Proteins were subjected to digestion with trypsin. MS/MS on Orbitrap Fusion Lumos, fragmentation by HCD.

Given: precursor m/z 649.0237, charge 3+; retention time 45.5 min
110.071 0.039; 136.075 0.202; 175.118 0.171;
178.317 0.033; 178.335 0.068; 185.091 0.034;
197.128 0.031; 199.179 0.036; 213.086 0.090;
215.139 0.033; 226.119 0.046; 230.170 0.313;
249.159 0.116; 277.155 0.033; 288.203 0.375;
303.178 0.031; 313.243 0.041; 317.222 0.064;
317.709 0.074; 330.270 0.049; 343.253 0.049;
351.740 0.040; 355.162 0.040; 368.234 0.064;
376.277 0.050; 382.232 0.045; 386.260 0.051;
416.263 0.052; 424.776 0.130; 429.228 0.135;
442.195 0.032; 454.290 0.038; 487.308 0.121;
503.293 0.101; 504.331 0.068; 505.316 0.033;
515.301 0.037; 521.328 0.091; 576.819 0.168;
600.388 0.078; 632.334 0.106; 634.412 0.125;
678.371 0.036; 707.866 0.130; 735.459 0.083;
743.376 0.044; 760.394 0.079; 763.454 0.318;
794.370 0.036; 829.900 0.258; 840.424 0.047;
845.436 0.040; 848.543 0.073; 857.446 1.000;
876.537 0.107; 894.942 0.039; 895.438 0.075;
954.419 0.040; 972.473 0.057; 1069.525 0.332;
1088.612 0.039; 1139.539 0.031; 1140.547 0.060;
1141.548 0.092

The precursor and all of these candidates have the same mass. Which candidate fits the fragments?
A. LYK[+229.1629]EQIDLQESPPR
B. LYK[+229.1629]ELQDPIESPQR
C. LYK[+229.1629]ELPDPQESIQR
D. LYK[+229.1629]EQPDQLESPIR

C
Tally of matched b and y ions: 6 for A, 9 for B, 17 for C and 7 for D.

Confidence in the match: 0.99
Assignments: 857.446 (y7+); 1069.525 (y9+); 763.454 (b4+); 230.170 (tag ion); 136.075 (imm. Y); 175.118 (y1+); 429.228 (y7++); 634.412 (b3+); 487.308 (int(K[+229.1629]E)); 249.159 (a2+); 876.537 (b5+); 632.334 (y5+); 503.293 (y4+); 521.328 (int(YK[+229.1629])); 213.086 (int(PD)); 735.459 (a4+); 760.394 (y6+); 600.388 (int(K[+229.1629]EL)); 317.709 (b3++); 848.543 (a5+); 972.473 (y8+); 416.263 (y3+); 840.424 (y7-NH3+); 226.119 (int(PQ)); 382.232 (b4++); 355.162 (int(PQE)); 1088.612 (b7+); 185.091 (int(PD-CO)); 277.155 (b2+); 442.195 (int(PQES)); 303.178 (y2+)